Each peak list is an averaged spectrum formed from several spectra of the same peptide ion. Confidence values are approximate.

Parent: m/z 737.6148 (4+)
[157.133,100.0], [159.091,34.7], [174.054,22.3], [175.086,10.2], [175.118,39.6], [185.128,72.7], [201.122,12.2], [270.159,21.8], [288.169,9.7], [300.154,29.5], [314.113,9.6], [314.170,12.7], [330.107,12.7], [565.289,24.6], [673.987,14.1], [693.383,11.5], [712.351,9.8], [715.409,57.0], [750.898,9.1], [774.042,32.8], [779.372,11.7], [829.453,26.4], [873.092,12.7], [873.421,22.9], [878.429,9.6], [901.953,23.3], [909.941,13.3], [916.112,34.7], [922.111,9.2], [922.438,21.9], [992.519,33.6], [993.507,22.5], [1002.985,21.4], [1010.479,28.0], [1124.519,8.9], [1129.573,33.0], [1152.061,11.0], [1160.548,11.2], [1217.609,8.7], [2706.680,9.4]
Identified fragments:
175.118  y1 +R
715.409  y6
829.453  y7 +N
992.519  y8 +Y
1129.573  y9 +H
565.289  y9^2
1010.479  y15^2
673.987  y15^3
1124.519  y17^2 +DI
185.128  b2 +AL
314.170  b3 +E
909.941  b14^2
157.133  a2
201.122  int SL
300.154  int LAD
159.091  W immonium
993.507  y8 isotope
ID: ALEW[+15.9949]LADIWW[+15.9949]DDK[+15.9949]KHYNPSLKDR
Match probability: 45%
Close rivals: ALEW[+15.9949]LADIW[+15.9949]WDDK[+15.9949]KHYNPSLKDR [45%]
Positional isomers that this scan does not fully resolve.

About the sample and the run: Fragmentation technique: HCD.